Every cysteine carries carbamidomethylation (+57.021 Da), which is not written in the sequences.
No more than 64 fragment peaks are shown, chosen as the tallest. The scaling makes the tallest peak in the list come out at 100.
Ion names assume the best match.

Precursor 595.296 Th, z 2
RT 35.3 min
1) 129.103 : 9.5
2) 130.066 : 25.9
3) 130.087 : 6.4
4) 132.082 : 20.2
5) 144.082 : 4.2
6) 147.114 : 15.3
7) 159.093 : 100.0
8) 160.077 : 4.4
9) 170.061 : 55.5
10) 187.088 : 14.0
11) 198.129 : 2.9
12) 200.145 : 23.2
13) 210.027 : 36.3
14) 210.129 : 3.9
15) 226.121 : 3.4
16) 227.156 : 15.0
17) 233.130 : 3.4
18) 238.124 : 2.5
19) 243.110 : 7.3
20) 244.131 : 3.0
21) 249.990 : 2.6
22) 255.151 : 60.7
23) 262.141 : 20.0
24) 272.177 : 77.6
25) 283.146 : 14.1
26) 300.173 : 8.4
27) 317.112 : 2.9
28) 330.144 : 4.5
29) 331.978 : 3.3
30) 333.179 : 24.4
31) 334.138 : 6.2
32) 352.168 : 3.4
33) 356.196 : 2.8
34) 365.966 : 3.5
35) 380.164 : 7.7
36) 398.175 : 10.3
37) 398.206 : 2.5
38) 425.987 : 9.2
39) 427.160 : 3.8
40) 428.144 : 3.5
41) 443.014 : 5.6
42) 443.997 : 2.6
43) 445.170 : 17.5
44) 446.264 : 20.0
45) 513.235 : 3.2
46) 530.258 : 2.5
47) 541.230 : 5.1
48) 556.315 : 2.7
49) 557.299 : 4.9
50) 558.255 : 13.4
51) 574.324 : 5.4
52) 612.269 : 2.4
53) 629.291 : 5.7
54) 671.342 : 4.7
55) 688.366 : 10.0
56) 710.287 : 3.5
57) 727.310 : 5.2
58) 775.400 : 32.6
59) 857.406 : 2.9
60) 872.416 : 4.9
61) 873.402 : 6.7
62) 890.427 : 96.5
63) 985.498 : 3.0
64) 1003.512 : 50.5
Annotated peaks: 147.11 is y1, 262.14 is y2, 333.18 is y3, 446.26 is y4, 574.32 is y5, 688.37 is y6, 775.40 is y7, 890.43 is y8, 1003.51 is y9, 300.17 is b2, 129.10 is y1-H2O, 130.09 is y1-NH3, 244.13 is y2-H2O, 556.32 is y5-H2O, 557.30 is y5-NH3, 671.34 is y6-NH3, 872.42 is y8-H2O, 873.40 is y8-NH3, 985.50 is y9-H2O, 727.31 is b6-NH3, 272.18 is a2, 243.11 is internal NQ, 317.11 is internal DSN, 330.14 is internal SNQ, 356.20 is internal NQL, 445.17 is internal DSNQ, 159.09 is immonium W
Peptide matches:
#1 WLDSNQLADK, 99%
Modifications: none | Molecular formula: C52H80N14O18 | Cleavages seen: 9 of 9 | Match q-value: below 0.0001 | Residues whose order the peaks leave open: none

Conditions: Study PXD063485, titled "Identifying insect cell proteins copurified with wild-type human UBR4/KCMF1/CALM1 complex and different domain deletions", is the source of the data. Sample species: Trichoplusia ni. Sample details: strain: High Five cells; material: purified recombinant human UBR4/KCMF1/CALM1 complex with copurified insect proteins; extract: HisTrap affinity and size-exclusion purification. Protease for the digest: trypsin. Instrument: Orbitrap Exploris 480; fragmentation: HCD.